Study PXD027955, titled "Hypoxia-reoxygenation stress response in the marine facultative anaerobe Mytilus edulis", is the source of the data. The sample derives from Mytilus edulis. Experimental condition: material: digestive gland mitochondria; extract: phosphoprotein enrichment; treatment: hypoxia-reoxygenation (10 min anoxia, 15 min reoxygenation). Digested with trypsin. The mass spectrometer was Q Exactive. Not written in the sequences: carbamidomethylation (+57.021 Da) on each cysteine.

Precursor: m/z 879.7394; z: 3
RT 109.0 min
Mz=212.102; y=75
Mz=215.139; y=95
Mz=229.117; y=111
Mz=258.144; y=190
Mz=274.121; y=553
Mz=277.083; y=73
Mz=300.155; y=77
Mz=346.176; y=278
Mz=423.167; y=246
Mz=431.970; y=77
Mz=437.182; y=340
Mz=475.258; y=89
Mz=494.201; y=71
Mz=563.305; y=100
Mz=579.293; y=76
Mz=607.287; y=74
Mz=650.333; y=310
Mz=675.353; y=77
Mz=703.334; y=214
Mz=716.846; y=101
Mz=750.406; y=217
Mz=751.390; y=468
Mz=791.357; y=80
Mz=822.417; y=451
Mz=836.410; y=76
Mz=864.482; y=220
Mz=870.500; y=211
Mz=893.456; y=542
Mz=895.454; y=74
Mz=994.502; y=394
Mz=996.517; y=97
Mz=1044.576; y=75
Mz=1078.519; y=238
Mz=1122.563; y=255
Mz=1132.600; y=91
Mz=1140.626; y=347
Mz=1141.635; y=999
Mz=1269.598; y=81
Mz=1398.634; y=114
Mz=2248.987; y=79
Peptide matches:
* LCYVALDFEQEM(ox)QTAATSSSLEK, 0.99
Mass error: -0.8 ppm
Share of listed intensity explained: 55%
Bonds covered: 13 of 22
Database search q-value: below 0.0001
Protein: Actin (MEDL_48047, A0A8S3TVQ9)
Taxon: Mytilus edulis
Measured neutral mass: 2636.196 Da
Annotation: 563.305: y5; 650.333: y6; 751.390: y7; 822.417: y8; 893.456: y9; 994.502: y10; 1122.563: y11; 1269.598: y12; 1398.634: y13; 274.121: b2; 437.182: b3; 607.287: b5; 2248.987: b20; 258.144: y2-H2O; 579.293: a5; 229.117: int. LD; 277.083: int. EM(ox); 300.155: int. ALD; 423.167: int. CYV; 494.201: int. CYVA